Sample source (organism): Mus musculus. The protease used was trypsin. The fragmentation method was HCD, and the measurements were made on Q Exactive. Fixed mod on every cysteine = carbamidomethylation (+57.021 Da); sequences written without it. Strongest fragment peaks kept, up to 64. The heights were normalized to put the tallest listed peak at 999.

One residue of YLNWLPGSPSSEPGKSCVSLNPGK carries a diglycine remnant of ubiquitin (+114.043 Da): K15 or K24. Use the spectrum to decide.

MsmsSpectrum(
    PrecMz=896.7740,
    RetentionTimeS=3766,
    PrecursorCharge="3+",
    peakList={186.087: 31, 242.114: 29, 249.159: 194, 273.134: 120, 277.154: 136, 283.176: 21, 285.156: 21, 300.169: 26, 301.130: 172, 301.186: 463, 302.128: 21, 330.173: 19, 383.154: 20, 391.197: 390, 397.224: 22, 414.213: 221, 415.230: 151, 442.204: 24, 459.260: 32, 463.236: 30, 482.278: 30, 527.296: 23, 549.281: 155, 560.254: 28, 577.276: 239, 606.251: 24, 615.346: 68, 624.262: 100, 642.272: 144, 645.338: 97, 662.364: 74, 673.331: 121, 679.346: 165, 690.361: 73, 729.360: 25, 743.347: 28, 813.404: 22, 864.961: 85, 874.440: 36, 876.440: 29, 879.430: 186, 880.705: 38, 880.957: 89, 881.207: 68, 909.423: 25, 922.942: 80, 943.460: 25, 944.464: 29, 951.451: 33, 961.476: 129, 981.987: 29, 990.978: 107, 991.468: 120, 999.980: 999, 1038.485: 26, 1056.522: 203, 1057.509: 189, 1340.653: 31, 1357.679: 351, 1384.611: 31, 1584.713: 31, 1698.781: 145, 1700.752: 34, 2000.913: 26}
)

The site of modification is K15; the peptide is YLNWLPGSPSSEPGK[+114.0429]SCVSLNPGK. K15 fits y(3) at 301.186, y(6) at 615.346 and y(9) at 961.476; the alternative, K24, fails to.

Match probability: 0.99
Peaks accounted for:
301.186 → y(3)
415.230 → y(4)
615.346 → y(6)
874.440 → y(8)
961.476 → y(9)
1357.679 → y(12)
679.346 → y(12)++
879.430 → y(16)++
922.942 → y(17)++
951.451 → y(18)++
999.980 → y(19)++
1056.522 → y(20)++
277.154 → b(2)
391.197 → b(3)
577.276 → b(4)
690.361 → b(5)
283.176 → y(3)-H2O
943.460 → y(9)-H2O
1340.653 → y(12)-NH3
990.978 → y(19)-H2O++
991.468 → y(19)-NH3++
560.254 → b(4)-NH3
673.331 → b(5)-NH3
249.159 → a(2)
549.281 → a(4)
662.364 → a(5)
242.114 → internal PGS
273.134 → internal NW-CO
300.169 → internal WL
301.130 → internal NW
397.224 → internal WLP
414.213 → internal LNW
527.296 → internal LNWL
743.347 → internal PGK[+114.0429]SCV
944.464 → y(9)-H2O M+1